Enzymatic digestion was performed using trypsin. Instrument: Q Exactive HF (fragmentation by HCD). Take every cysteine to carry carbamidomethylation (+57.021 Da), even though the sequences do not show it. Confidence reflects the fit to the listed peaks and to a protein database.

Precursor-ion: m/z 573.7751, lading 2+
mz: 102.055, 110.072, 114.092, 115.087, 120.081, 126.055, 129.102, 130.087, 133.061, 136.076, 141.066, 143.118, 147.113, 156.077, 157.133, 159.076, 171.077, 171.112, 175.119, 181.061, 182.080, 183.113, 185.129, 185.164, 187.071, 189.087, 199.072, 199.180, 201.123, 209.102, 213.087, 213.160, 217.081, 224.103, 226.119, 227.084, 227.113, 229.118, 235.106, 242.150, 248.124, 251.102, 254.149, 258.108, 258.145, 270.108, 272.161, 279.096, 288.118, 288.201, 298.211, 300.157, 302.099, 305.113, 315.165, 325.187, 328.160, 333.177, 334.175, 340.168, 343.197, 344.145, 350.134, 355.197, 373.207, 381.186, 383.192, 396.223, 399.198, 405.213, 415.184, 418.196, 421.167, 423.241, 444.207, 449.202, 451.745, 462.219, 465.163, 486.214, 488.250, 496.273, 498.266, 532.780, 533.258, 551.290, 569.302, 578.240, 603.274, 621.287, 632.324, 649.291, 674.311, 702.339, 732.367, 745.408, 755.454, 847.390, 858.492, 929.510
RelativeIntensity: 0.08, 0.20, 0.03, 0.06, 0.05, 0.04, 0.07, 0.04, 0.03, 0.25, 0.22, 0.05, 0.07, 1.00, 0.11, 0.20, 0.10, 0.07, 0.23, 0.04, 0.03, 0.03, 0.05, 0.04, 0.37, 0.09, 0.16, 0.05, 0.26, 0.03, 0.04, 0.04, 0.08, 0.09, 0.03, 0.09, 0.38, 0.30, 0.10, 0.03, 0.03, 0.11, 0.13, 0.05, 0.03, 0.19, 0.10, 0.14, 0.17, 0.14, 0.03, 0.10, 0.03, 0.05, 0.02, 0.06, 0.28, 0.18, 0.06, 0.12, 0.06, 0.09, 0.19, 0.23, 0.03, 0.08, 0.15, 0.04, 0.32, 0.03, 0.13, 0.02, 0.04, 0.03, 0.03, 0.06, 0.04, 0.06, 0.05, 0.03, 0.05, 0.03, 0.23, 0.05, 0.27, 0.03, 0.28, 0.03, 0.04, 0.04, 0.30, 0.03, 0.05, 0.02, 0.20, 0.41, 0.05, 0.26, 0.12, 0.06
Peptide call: ADIDYAVATAH - firm, 99%
Modifications: none | Formula: C50H75N13O18 | Calculated monoisotopic mass: 1145.5353 Da | Precursor error: +0.3 ppm | Matched intensity: 44% | Measured neutral mass: 1145.536 Da | Order not shown by the fragments: A1-D2
Explained peaks:
110.072  Imm-H
136.076  Imm-Y
156.077  y1
159.076  a2
187.071  b2
209.102  y2-H2O
227.113  y2
242.150  internal-AVA
272.161  a3
300.157  b3
328.160  y3
334.175  internal-YAV
343.197  internal-AVAT
344.145  internal-DID
350.134  internal-DYA
381.186  y4-H2O
399.198  y4
405.213  internal-YAVA
415.184  b4
449.202  internal-DYAV
498.266  y5
551.290  y6-H2O
569.302  y6
578.240  b5
621.287  a6
649.291  b6
732.367  y7
847.390  y8